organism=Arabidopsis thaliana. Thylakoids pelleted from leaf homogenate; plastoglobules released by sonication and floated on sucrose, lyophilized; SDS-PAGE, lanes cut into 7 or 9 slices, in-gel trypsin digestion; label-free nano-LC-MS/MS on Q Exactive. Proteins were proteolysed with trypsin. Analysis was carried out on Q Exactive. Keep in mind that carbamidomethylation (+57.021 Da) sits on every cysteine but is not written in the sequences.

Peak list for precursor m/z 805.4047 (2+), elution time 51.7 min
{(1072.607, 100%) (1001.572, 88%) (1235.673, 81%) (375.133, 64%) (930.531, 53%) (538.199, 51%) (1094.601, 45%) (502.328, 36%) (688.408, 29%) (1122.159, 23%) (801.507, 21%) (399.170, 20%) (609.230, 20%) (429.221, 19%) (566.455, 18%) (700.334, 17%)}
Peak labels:
mz,ion
502.328,y4
688.408,y5 +W
930.531,y7 +EL
1001.572,y8 +A
1072.607,y9 +A
1235.673,y10 +Y
375.133,b3 +[Formyl]-M[Oxidation]AQ
538.199,b4 +Y
609.230,b5 +A
Match: [Formyl]-M[Oxidation]AQYAAELWELLK
Probability: 0.90
Mods: formylation on the N-terminus and oxidation on M1; Formula: C74H112N16O22S; Calculated monoisotopic mass: 1608.7858 Da; Bonds covered: 6 of 12; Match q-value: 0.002; Measured neutral mass: 1608.795 Da